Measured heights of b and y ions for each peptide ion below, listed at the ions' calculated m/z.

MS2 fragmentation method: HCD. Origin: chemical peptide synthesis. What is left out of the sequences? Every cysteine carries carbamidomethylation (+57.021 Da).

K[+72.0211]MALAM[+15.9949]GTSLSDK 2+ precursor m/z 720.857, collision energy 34
147.113 100 y1
332.164 31 b2
403.201 9 b3
590.291 10 b11 2+
620.799 12 y12 2+
791.379 8 b7
892.427 17 b8
979.459 18 b9
1092.543 15 b10
1240.591 75 y12
1294.602 17 b12

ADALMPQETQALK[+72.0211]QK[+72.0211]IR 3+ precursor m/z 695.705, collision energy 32
175.119 45 y1
187.071 30 b2
244.663 1 y3 2+
258.108 100 b3
288.203 20 y2
308.692 2 y4 2+
371.193 58 b4
408.751 7 y5 2+
465.293 6 y6 2+
488.319 23 y3
502.233 22 b5
564.840 1 y8 2+
615.364 2 y9 2+
616.378 59 y4
679.886 1 y10 2+
727.344 2 b7
743.915 2 y11 2+
792.441 55 y12 2+
816.494 62 y5
856.387 2 b8
857.961 7 y13 2+
899.456 4 b15 2+
914.503 1 y14 2+
929.578 34 y6
955.998 1 b16 2+
957.435 2 b9
1000.615 33 y7
1007.536 1 y16 2+
1128.674 15 y8
1156.530 2 b11
1229.721 15 y9
1269.614 1 b12
1358.764 20 y10
1486.822 3 y11
1583.875 1 y12

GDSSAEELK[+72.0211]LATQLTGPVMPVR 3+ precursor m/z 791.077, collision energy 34
173.056 7 b2
175.119 100 y1
260.088 6 b3
349.705 12 y6 2+
371.240 23 y3
502.281 17 y4
698.402 45 y6
755.423 43 y7
789.326 5 b8
791.953 35 y14 2+
856.471 67 y8
969.555 16 y9
989.442 9 b9

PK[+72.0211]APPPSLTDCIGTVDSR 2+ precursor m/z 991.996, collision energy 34
175.119 15 y1
262.151 65 y2
298.176 100 b2
369.213 79 b3
377.178 4 y3
466.266 12 b4
563.319 3 b5
634.315 14 y6
747.400 6 y7
747.404 6 b7

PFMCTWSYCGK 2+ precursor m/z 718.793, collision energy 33
147.113 25 y1
204.134 23 y2
245.128 100 b2
364.165 43 y3
376.169 19 b3
527.228 35 y4
536.200 9 b4
614.260 45 y5
800.340 26 y6
901.387 32 y7
1061.418 38 y8
1192.458 51 y9
1339.527 24 y10

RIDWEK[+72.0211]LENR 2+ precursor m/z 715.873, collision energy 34
175.119 47 y1
270.192 6 b2
289.162 63 y2
385.219 92 b3
418.204 4 y3
450.732 5 b6 2+
531.289 6 y4
571.299 5 b4
700.341 28 b5
731.405 23 y5
860.447 8 y6
900.457 22 b6
1013.541 17 b7
1046.526 100 y7
1142.584 43 b8
1161.553 25 y8
1256.627 19 b9
1274.638 26 y9

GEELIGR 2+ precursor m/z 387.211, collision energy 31
175.119 100 y1
187.071 10 b2
229.658 2 y4 2+
232.140 59 y2
316.114 29 b3
345.224 97 y3
429.198 25 b4
458.309 93 y4
542.282 3 b5
587.351 13 y5
599.304 2 b6

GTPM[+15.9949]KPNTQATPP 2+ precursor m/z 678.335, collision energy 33
116.071 5 y1
159.076 1 b2
213.123 100 y2
256.129 1 b3
314.171 3 y3
403.165 1 b4
422.205 1 b8 2+
531.260 1 b5
599.300 1 y11 2+
628.312 1 b6
825.410 1 y8
843.403 1 b8
971.461 1 b9
1042.499 2 b10
1100.541 1 y10
1143.546 9 b11
1197.593 1 y11

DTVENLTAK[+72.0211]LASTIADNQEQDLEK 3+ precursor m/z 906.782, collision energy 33
147.113 72 y1
217.082 25 b2
276.155 13 y2
316.150 17 b3
389.239 9 y3
445.193 11 b4
504.266 23 y4
522.764 9 b9 2+
632.325 27 y5
672.320 26 b6
761.368 31 y6
844.405 17 b8
1003.469 29 y8
1044.521 19 b9
1118.496 76 y9
1157.605 11 b10
1165.553 37 b21 2+
1189.533 100 y10
1302.617 38 y11
1403.665 16 y12
1490.697 18 y13
1561.734 28 y14

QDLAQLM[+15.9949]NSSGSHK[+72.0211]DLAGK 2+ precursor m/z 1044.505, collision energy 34
147.113 100 y1
204.134 85 y2
244.093 30 b2
357.177 24 b3
428.214 36 b4
816.392 92 b7
971.452 30 b18 2+
1419.653 55 y13

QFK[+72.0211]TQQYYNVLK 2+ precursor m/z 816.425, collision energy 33
147.113 71 y1
260.197 50 y2
276.134 18 b2
359.265 18 y3
473.308 31 y4
476.250 28 b3
636.372 39 y5
799.435 46 y6
927.493 26 y7
1055.552 34 y8
1156.600 100 y9
1356.716 33 y10